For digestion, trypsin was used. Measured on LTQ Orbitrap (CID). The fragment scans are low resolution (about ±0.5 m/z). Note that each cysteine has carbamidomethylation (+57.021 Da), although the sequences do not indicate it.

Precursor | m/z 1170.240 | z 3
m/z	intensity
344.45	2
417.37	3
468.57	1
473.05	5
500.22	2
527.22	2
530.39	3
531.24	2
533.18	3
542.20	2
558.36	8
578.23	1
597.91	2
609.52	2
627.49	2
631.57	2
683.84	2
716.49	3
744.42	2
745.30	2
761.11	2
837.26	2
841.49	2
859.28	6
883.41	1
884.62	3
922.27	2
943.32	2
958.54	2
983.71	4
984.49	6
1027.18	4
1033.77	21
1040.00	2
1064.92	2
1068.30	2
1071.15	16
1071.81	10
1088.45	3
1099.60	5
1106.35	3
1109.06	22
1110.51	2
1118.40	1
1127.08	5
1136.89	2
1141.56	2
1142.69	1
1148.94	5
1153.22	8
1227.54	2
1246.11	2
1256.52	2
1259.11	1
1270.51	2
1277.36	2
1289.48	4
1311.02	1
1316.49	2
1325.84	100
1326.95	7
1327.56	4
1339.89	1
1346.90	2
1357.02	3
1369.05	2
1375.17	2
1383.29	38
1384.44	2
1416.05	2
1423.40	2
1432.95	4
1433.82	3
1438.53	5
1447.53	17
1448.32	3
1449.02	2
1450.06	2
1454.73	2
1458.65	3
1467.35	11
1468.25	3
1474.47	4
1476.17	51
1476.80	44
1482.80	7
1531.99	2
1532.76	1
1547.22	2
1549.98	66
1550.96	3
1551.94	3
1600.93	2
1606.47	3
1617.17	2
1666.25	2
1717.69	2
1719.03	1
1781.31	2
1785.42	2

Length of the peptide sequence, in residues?
A total of 32 residues.

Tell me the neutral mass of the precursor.
3507.698 Da, obtained as 3 × (m/z − 1.00728).

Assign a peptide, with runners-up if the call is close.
{"ALLLFGEDPNADLSGYDFLMVQDTHLTDAAQK": 0.99}

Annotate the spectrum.
y4+ 417.37, a5+ 530.39, b5+ 558.36, y9+ 984.49, y28+++ 1033.77, y10+ 1099.60, y30+++ 1109.06, y20++ 1127.08, b12+ 1256.52, y24++ 1325.84, y25++ 1383.29, y26++ 1447.53, y27-H2O++ 1467.35, y27++ 1476.17, y28++ 1549.98, y29++ 1606.47

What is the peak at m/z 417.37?
That's y4+ at m/z 417.37, in other words the last 4 residues (AAQK), charge 1+.